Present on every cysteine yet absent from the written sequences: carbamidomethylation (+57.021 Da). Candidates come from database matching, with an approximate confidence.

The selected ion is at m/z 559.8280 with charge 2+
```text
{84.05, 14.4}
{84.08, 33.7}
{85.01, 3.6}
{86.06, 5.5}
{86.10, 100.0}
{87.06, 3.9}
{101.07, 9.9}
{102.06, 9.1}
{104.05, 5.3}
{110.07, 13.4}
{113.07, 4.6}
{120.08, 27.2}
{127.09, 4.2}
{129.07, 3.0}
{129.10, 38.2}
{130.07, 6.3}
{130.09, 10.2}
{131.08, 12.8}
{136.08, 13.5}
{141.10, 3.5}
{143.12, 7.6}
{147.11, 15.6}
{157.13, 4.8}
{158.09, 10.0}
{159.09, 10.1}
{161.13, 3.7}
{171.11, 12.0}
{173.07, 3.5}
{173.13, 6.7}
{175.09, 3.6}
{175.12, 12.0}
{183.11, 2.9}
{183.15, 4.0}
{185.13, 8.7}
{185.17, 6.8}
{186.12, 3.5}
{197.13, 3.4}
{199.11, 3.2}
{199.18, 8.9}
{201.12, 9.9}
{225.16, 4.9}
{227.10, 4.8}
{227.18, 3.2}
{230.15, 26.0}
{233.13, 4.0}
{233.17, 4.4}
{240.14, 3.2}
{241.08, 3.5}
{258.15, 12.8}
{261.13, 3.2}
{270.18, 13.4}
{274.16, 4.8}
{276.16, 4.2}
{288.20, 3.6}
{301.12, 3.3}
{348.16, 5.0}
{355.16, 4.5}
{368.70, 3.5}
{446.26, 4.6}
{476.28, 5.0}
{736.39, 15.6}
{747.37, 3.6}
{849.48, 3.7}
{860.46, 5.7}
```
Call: LGVLPYSLEK, high
PTMs: none | Chemical formula: C53H87N11O15 | Precursor mass error: +2.8 ppm | Bond coverage: 6 of 9 | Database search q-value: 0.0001 | Taxon: Kuenenia stuttgartiensis | Residues whose order the peaks leave open: L1-G2, P5-Y6, S7-L8
Fragment matches: 84.05 [imm. E-18], 84.08 [imm. K-17], 86.10 [imm. L/I], 102.06 [imm. E], 129.10 [y1-18], 130.09 [y1-17], 136.08 [imm. Y], 143.12 [a2], 147.11 [y1], 171.11 [b2], 258.15 [y2-18], 270.18 [b3], 276.16 [y2], 348.16 [internal PYS], 368.70 [y6^2], 476.28 [y4], 736.39 [y6], 849.48 [y7]

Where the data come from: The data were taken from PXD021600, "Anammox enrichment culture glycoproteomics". Species in the dataset: Candidatus Kuenenia stuttgartensis and Candidatus Brocadia sapporoensis. Sample conditions: material: enrichment culture biomass. Cleavage enzyme: trypsin. Instrument = Q Exactive; fragmentation = HCD.